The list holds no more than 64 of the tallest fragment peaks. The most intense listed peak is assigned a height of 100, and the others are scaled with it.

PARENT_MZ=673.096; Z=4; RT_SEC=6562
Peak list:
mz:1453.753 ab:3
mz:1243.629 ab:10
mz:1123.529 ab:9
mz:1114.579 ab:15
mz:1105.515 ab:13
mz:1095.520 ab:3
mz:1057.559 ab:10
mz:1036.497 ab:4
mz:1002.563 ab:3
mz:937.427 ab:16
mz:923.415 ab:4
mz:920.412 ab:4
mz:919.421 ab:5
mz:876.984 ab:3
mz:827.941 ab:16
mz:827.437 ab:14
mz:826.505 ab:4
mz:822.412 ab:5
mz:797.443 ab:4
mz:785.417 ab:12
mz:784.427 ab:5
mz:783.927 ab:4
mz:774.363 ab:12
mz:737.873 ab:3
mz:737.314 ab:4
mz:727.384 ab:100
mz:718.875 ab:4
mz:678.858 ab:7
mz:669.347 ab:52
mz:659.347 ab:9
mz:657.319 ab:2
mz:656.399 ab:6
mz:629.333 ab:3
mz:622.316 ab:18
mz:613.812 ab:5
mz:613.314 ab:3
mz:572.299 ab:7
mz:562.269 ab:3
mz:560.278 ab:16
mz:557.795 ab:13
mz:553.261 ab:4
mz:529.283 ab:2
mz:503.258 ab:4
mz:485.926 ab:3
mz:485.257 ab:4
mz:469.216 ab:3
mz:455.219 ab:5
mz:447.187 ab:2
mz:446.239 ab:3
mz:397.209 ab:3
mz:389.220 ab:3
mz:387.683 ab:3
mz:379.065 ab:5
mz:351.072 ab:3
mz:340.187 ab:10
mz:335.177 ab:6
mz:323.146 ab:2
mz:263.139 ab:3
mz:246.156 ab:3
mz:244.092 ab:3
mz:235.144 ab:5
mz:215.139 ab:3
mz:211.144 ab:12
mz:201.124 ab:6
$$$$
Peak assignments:
- b2, 201.124
- int(IP), 211.144
- int(YV-28), 235.144
- int(DQ), 244.092
- int(YV), 263.139
- y5^2+, 335.177
- int(PIE), 340.187
- b7^2+, 387.683
- int(PYK), 389.220
- int(PIEG), 397.209
- int(GPYK), 446.239
- int(EGPY), 447.187
- b8^2+, 469.216
- y12^3+, 485.257
- y8^2+, 529.283
- b10-18^2+, 553.261
- y9^2+, 557.795
- b10^2+, 562.269
- b5, 572.299
- y10-18^2+, 613.314
- y10-18^2+ M+1, 613.812
- y10^2+, 622.316
- y5, 669.347
- y11^2+, 678.858
- y12-17^2+, 718.875
- y12^2+, 727.384
- b7, 774.363
- y13^2+, 783.927
- y13^2+ M+1, 784.427
- y6, 797.443
- y14^2+, 827.437
- y14^2+ M+1, 827.941
- y15^2+, 876.984
- b8-18, 919.421
- b8, 937.427
- b9, 1036.497
- y8, 1057.559
- b10-18, 1105.515
- y9, 1114.579
- b10, 1123.529
- y10, 1243.629
- y12, 1453.753
Candidates, best first: {"LSKDQSDYVSIPIEGPYKPPHYR": "99%"}
Formula: C123H185N31O37 | Theoretical neutral mass: 2688.3548 Da | Share of listed intensity explained: 81% | Backbone bonds with an ion: 13 of 22 | Stretches of unproven order: L1-S2, K3-Q5, S6-D7, P16-Y17, P19-R23

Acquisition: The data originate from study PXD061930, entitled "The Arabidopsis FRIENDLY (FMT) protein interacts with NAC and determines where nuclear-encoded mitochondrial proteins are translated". The sample was sourced from Arabidopsis thaliana. The sample: material: seedlings; time: 8 days growth, 6 h biotin labelling; medium: liquid medium; extract: streptavidin-purified biotinylated proteins, on-bead trypsin digest. For digestion, trypsin was used. Spectrometer: Q Exactive Plus.